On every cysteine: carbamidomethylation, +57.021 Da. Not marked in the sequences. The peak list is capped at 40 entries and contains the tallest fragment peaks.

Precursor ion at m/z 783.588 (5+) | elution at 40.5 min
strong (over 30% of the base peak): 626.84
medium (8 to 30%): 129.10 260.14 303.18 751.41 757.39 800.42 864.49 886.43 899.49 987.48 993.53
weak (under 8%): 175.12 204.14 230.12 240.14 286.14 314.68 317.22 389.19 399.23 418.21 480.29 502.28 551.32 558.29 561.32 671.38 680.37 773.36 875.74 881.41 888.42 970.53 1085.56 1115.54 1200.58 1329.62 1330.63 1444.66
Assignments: y2+ (204.14), y3+ (317.22), y4+ (480.29), y5+ (551.32), y6+ (680.37), y7+ (751.41), y8+ (864.49), y9+ (993.53), y10++ (561.32), y11++ (626.84), y1-H2O+ (129.10), int KM (260.14), int MKE (389.19), int MKEI (502.28)
Assignment: QVEYKGETKSFYPEEVSSMVLTKMKEIAEAYLGK via the M+1 peak
Probability correct: 0.65
Other possibilities: Q[Deamidated]VEYKGETKSFYPEEVSSMVLTKMKEIAEAYLGK (0.25)
Observed mass: 3912.904 Da (M+1 peak)

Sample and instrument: The analysed material came from Homo sapiens. Ions fragmented via HCD.